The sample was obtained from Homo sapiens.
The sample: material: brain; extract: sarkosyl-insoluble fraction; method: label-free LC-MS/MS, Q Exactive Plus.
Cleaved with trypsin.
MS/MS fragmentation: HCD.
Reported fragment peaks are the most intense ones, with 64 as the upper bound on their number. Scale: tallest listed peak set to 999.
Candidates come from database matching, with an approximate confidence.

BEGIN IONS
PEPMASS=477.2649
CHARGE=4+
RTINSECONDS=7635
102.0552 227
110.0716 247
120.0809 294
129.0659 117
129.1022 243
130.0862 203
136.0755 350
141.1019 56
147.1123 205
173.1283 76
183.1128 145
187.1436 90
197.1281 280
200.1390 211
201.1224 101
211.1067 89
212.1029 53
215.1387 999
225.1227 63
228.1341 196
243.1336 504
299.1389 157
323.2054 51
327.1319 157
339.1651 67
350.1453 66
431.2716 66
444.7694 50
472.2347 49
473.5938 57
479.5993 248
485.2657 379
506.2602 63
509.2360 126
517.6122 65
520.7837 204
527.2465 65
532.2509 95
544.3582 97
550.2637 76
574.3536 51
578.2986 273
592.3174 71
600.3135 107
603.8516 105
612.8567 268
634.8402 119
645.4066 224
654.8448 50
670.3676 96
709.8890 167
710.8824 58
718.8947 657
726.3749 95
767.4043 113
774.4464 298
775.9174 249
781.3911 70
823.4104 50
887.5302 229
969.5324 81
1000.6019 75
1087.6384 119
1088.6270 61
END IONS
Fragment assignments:
* 147.1123 = y1
* 431.2716 = y3
* 544.3582 = y4
* 645.4066 = y5
* 323.2054 = y5^2
* 774.4464 = y6
* 887.5302 = y7
* 1087.6384 = y9
* 612.8567 = y10^2
* 670.3676 = y11^2
* 718.8947 = y12^2
* 479.5993 = y12^3
* 775.9174 = y13^2
* 517.6122 = y13^3
* 243.1336 = b2
* 129.1022 = y1-H2O
* 130.0862 = y1-NH3
* 603.8516 = y10-H2O^2
* 709.8890 = y12-H2O^2
* 767.4043 = y13-NH3^2
* 225.1227 = b2-H2O
* 215.1387 = a2
* 173.1283 = internal-SI-CO
* 183.1128 = internal-SI-H2O
* 200.1390 = internal-IN-CO
* 201.1224 = internal-SI
* 212.1029 = internal-NP
* 228.1341 = internal-IN
* 327.1319 = internal-NPD
* 350.1453 = internal-PDH
* 550.2637 = internal-PDHSI
* 102.0552 = Imm-E
* 110.0716 = Imm-H
Top hit: LEINPDHSIIETLRQK
Certainty: 99%
Chemical formula: C83H140N24O27
Theoretical neutral mass: 1905.0320 Da
Share of listed intensity explained: 65%
Cleavages seen: 12 of 15
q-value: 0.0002
Protein's organism: Homo sapiens
Observed mass: 1905.030 Da
Cleavage: one end was not made by the enzyme